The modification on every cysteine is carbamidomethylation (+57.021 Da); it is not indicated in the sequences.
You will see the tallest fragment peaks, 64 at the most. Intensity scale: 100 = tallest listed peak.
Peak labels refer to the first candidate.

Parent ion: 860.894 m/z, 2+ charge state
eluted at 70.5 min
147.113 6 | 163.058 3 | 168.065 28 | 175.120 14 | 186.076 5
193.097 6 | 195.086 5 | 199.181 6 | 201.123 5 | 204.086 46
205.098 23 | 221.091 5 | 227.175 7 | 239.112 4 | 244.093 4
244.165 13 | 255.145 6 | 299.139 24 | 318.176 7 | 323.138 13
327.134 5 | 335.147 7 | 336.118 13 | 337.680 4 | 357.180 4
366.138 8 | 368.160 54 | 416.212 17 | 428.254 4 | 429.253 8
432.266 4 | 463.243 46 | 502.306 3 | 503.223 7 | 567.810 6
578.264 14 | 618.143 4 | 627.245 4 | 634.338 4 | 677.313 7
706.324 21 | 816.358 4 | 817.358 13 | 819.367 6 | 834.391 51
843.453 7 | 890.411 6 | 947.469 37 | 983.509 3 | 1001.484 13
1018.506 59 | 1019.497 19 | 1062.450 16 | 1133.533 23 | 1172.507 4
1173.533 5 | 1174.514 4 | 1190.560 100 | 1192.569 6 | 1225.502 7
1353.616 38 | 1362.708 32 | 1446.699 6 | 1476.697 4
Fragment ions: y1 +K at 147.113; y3 +CR at 463.243; y4 +D at 578.264; y5 +Q at 706.324; y6 +Q at 834.391; y7 +L at 947.469; y8 +A at 1018.506; y9 +D at 1133.533; y10 +G at 1190.560; y11 +Y at 1353.616; y11++ at 677.313; b2 +FG at 205.098; b3 +Y at 368.160; y6-NH3 at 817.358; y8-NH3 at 1001.484; y10-NH3 at 1173.533; int(GY-CO) at 193.097; int(GY) at 221.091; int(QD) at 244.093; int(YY-CO) at 299.139; int(YY) at 327.134; int(YGD) at 336.118
Putative IDs:
* FGYYGDALQQDCRK | very high
Formula: C75H109N21O24S; Cleavages seen: 11 of 13; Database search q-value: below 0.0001; Source protein: Laminin subunit beta-1 (LAMB1, P07942); Residues: 1014-1027; Order taken from the database: F1-G2, C12-R13

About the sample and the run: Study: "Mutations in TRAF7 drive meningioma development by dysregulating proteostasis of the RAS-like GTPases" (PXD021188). Taxonomy: Homo sapiens. The protease here was trypsin. Spectra were acquired on Q Exactive HF.